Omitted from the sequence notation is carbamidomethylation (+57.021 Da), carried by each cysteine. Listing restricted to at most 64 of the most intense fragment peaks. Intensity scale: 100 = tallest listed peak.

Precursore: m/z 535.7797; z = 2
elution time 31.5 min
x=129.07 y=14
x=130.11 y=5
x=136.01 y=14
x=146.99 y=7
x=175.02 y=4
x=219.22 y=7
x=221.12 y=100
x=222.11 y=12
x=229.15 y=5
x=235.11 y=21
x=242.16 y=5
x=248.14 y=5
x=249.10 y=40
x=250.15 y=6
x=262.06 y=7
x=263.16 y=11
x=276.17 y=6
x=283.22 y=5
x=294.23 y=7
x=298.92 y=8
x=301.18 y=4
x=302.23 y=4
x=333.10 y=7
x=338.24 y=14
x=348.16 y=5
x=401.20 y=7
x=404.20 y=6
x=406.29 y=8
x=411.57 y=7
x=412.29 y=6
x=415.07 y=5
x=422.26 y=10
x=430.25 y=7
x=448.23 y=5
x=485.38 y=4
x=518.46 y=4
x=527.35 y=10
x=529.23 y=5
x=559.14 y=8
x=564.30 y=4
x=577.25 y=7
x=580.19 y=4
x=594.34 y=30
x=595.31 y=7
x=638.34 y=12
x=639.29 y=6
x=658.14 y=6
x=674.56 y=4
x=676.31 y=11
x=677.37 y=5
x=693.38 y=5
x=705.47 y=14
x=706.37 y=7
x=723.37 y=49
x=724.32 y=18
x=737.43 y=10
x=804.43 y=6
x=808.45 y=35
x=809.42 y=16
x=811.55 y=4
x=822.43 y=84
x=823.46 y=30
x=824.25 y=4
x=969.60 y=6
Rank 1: TFVEGDKFK [99%]
Modifications: none; Formula: C50H75N11O15; Matched intensity: 55%; Cleavages seen: 7 of 8
Annotated peaks:
m/z 146.99: y1
m/z 294.23: y2
m/z 422.26: y3
m/z 594.34: y5
m/z 723.37: y6
m/z 822.43: y7
m/z 969.60: y8
m/z 485.38: y8^2+
m/z 249.10: b2
m/z 348.16: b3
m/z 129.07: y1-18
m/z 276.17: y2-18
m/z 404.20: y3-18
m/z 577.25: y5-17
m/z 804.43: y7-18
m/z 221.12: a2
m/z 595.31: y5 13C
m/z 724.32: y6 13C
m/z 823.46: y7 13C

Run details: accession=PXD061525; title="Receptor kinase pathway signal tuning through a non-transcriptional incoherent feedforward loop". The sample material stems from Arabidopsis thaliana. The study asks how CLE45 peptide signalling through the receptor kinase BAM3 regulates its downstream effector MAKR5 in Arabidopsis vascular development. MAKR5-GFP was immunoprecipitated from wild-type or bam3-2 backgrounds after mock or CLE45 treatment in three experiments (roots, seedlings, VISUAL-assay cotyledons). Interactors and MAKR5 phosphorylation were analysed by LC-MS/MS. Experimental condition: treatment: CLE45 peptide; material: roots; dose: 20 nM; time: 3 h treatment; extract: anti-GFP immunoprecipitate, gel lane 15-250 kDa. Proteins were proteolysed with trypsin. Spectra from Orbitrap Fusion. Expect fragment mass errors of up to 0.5 m/z.